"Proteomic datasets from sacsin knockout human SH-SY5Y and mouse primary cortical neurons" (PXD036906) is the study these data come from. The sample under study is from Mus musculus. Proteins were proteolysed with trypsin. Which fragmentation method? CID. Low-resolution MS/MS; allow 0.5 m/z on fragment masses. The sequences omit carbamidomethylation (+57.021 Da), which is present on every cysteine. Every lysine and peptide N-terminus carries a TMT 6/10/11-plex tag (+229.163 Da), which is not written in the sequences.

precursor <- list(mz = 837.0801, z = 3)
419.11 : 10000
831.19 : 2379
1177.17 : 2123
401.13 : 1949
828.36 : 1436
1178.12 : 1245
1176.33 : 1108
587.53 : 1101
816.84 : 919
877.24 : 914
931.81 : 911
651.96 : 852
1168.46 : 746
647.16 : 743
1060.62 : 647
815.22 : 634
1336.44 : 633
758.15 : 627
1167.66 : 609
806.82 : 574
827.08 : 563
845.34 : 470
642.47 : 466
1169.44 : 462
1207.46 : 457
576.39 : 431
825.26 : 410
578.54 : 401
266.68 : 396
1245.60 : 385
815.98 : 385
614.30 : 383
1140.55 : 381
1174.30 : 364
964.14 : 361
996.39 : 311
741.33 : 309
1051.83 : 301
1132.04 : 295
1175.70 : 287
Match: CQETESNEEQSISPEKR [0.99]
Precursor mass error: +0.7 ppm
Share of listed intensity explained: 35%
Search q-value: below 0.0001
From protein: A-kinase anchor protein 12 (Akap12, Q9WTQ5)
Species: Mus musculus
Measured neutral mass: 2508.218 Da
Order taken from the database: T4-E5, S6-E8, Q10-I12, S13-E15
Peak annotations: y_2++ = 266.68, y_8++ = 587.53, b_3 = 647.16, y_9++ = 651.96, y_4-NH3 = 741.33, y_12++ = 816.84, y_5-NH3 = 828.36, parent-H2O+++ = 831.19, y_5 = 845.34, b_5 = 877.24, y_14++ = 931.81, y_15++ = 996.39, y_16++ = 1060.62, b_16++ = 1168.46, b_8 = 1207.46, b_9 = 1336.44